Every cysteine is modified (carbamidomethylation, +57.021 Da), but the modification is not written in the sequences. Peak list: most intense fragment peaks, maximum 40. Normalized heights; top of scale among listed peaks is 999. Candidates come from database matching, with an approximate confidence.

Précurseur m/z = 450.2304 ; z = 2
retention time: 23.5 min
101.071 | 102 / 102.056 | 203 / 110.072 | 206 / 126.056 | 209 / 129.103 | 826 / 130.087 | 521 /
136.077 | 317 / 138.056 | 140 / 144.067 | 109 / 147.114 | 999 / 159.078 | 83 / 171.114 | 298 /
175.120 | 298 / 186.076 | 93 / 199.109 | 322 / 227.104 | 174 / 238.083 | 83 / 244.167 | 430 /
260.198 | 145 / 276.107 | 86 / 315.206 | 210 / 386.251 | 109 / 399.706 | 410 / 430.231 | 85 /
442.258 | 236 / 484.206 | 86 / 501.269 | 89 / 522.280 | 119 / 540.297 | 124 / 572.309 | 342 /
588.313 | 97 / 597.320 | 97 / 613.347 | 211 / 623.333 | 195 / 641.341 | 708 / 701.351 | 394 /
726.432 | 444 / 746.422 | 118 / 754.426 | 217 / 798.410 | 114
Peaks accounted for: 147.114 [y1], 244.167 [y2], 315.206 [y3], 430.231 [y4], 501.269 [y5], 572.309 [y6], 701.351 [y7], 798.410 [y8], 399.706 [y8^2+], 199.109 [b2], 129.103 [y1-H2O], 130.087 [y1-NH3], 171.114 [a2], 227.104 [internal PE], 484.206 [internal PEAAD], 102.056 [Imm-E]
Assignment: TPEAADAPK (prob. 99%)
Modifications: none
Molecular formula: C38H62N10O15
Theoretical neutral mass: 898.4396 Da
Matched intensity: 55%
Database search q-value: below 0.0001
Source protein: Uncharacterized protein (778506, A0A8R2GCP9)
Location: 206-214
Organism: Bombyx mori
Precursor neutral mass: 898.446 Da

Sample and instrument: Organism: Bombyx mori. Experimental condition: material: whole animal; time: egg, freshly laid (white); stage: egg. Proteins were digested with trypsin. These are HCD spectra acquired on Orbitrap Exploris 480.